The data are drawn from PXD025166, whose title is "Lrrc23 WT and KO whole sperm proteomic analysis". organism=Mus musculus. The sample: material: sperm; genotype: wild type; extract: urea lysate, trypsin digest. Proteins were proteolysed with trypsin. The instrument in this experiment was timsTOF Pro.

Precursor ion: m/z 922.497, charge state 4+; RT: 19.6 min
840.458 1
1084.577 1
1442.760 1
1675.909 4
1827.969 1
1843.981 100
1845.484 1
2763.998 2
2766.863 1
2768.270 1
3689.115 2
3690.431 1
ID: VRESELQVHSALLGRPAPFGDVC[Carbamidomethyl]LLRLQELQR
Conf.: 0.60
Neutral mass: 3685.959 Da
Matched peaks:
y18 2+	1084.577
b26-NH3 2+	1442.760
b15	1675.909
b17	1843.981